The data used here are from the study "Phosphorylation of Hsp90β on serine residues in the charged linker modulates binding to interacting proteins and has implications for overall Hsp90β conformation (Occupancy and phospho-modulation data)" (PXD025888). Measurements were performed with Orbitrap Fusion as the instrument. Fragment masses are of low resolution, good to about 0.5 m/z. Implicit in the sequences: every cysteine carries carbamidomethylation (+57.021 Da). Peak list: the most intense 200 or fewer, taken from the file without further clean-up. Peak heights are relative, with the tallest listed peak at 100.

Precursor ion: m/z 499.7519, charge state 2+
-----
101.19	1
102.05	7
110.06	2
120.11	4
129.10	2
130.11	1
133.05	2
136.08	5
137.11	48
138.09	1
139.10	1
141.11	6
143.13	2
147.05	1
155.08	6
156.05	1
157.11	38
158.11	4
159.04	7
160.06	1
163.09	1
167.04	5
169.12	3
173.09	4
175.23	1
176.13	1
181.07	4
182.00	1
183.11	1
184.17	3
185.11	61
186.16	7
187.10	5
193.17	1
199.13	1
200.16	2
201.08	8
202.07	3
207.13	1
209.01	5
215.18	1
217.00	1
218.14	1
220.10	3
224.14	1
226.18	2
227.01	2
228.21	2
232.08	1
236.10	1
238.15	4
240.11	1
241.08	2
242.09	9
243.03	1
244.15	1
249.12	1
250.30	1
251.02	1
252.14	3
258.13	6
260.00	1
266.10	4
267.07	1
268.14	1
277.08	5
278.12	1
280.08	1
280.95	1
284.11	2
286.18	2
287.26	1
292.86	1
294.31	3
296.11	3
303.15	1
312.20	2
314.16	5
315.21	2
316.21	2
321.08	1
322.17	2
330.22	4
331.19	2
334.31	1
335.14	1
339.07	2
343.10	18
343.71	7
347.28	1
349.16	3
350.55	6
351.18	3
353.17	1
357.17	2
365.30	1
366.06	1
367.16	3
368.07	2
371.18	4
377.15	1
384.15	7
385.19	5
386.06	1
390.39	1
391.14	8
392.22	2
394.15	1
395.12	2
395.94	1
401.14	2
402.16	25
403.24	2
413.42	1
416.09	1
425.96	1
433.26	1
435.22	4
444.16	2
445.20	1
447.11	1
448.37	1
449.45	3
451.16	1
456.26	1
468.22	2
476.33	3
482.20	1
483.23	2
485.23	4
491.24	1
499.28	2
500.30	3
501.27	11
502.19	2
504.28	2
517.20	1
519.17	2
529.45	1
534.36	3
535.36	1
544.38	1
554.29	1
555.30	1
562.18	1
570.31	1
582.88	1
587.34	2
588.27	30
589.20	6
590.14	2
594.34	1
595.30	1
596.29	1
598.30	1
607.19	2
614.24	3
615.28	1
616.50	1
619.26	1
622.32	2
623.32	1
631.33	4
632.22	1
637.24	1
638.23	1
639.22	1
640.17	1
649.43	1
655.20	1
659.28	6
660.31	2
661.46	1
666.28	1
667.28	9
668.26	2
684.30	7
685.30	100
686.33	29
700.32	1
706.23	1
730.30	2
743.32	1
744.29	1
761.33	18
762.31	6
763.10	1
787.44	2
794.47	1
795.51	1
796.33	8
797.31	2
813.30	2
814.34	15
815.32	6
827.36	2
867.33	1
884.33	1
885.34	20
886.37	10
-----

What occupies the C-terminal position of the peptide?
R, arginine.

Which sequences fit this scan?
IAEPSVCGR(+10.01)
Est. probability: 99%
Lower-ranked matches: none

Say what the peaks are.
157.11: a2 | 185.11: y1 or b2 | 242.09: y2 | 296.11: b3-H2O | 314.16: b3 | 343.10: y6++ | 384.15: y3-H2O | 402.16: y3 | 403.24: y3 isotope | 588.27: y5 | 589.20: y5 isotope | 667.28: y6-H2O | 685.30: y6 | 686.33: y6 isotope | 814.34: y7 or b8 | 885.34: y8 | 886.37: y8 isotope

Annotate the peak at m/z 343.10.
The ion at m/z 343.10 is y6++, corresponding to the last 6 residues (PSVCGR), charge 2+.

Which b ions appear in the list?
b3.

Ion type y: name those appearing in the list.
y2, y3, y5, y6 and y8.

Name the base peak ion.
m/z 685.30 is assigned as y6, that is, the last 6 residues (PSVCGR), charge 1+.